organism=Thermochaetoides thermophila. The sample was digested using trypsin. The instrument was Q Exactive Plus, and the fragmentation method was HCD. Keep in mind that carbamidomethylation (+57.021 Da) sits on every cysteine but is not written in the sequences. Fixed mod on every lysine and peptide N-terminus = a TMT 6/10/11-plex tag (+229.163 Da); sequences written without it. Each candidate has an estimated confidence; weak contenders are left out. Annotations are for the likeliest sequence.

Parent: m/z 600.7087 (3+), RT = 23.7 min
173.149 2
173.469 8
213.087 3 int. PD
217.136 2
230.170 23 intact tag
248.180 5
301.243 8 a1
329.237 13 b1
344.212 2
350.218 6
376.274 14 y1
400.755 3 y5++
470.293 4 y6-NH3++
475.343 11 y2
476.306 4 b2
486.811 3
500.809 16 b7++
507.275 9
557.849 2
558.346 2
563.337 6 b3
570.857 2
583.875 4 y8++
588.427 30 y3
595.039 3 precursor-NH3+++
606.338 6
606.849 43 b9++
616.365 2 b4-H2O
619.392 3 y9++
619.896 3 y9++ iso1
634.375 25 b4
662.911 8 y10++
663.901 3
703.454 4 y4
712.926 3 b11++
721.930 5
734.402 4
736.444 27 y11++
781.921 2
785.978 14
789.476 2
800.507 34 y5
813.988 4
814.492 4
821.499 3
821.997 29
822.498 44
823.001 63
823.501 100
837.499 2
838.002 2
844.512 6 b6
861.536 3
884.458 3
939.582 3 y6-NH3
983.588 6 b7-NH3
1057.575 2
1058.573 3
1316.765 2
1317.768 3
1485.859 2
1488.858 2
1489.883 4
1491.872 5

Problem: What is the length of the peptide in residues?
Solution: Length: 12 residues.

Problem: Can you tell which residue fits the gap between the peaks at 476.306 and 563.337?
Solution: Between the peaks lies a gap of 87.031, matching serine (S), for which the residue mass is 87.032.

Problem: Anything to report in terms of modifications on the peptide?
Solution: Negative.

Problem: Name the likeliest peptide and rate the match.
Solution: VFSAPIRPDIVK (0.99)

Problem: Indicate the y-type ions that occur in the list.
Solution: y1, y2, y3, y4, y5, y8, y9, y10 and y11.

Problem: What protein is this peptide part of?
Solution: 60S ribosomal protein L4-like protein (CTHT_0061540, G0SFC3, Chaetomium thermophilum), residues 26 to 37.

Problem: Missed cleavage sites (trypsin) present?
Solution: Zero missed sites.